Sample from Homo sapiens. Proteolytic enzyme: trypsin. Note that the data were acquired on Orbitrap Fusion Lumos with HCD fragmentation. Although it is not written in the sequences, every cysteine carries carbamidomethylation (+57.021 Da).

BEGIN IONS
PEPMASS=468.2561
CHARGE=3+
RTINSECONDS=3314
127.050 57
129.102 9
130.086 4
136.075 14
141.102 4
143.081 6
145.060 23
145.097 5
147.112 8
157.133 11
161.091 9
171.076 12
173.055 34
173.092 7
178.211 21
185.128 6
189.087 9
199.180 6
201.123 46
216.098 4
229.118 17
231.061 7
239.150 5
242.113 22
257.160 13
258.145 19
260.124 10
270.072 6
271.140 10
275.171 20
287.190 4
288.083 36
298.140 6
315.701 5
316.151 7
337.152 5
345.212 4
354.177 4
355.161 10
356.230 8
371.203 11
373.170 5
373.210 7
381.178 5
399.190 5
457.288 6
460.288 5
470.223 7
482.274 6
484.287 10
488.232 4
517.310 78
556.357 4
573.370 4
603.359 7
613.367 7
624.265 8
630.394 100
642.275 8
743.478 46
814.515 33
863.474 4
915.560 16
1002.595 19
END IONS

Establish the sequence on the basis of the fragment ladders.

Taking the precursor at m/z 468.2561 with its charge of 3+, we get a neutral mass of 1401.746 Da.

Take water plus a proton (19.018) as the start and read the y series from the C-terminus:
y1 147.112: +128.094 = K
y2 275.171: +128.059 = Q
y? 517.310: +242.139 = perhaps E + L/I, or K + N (order unknown)
y? 630.394: +113.084 = L/I
y? 743.478: +113.084 = L/I
y? 814.515: +71.037 = A
y? 915.560: +101.045 = T
y? 1002.595: +87.035 = S
What is left from the last y ion to MH+: 400.16 = an open gap

In the b series, reading runs from the N-terminus and begins at a proton (1.007):
b2 173.055: +172.048 = perhaps D + G (order unknown)
b3 288.083: +115.028 = D

The complement of y 1002.595 lies 113.08 from b 288.083: L/I

From these steps alone: [172.048 Da]DLSTALL[242.139 Da]QK. Each L may be isoleucine.

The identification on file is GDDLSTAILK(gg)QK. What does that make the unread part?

GD accounts for the 172.048 gap (calc. 172.048).
K(gg) accounts for the 242.139 gap (calc. 242.138).
Whole peptide: calculated 1401.746 Da, measured 1401.746.

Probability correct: 99%
Labelled peaks: 129.102 -> y1-H2O, 130.086 -> y1-NH3, 145.060 -> a2, 145.097 -> int(TA-CO), 147.112 -> y1, 157.133 -> int(AI-CO), 161.091 -> int(ST-CO), 171.076 -> int(ST-H2O), 173.055 -> b2, 173.092 -> int(TA), 185.128 -> int(AI), 189.087 -> int(ST), 201.123 -> int(LS), 229.118 -> int(DL), 231.061 -> int(DD), 242.113 -> int(STA-H2O), 257.160 -> y2-H2O, 258.145 -> y2-NH3, 260.124 -> int(STA), 270.072 -> b3-H2O, 275.171 -> y2, 288.083 -> b3, 298.140 -> int(DLS-H2O), 315.701 -> y4^2+, 316.151 -> int(DLS), 356.230 -> int(LK(gg)), 371.203 -> int(K(gg)Q), 373.210 -> int(LSTA), 484.287 -> int(LK(gg)Q), 517.310 -> y3, 613.367 -> y4-NH3, 630.394 -> y4, 642.275 -> b7-H2O, 743.478 -> y5, 814.515 -> y6, 915.560 -> y7, 1002.595 -> y8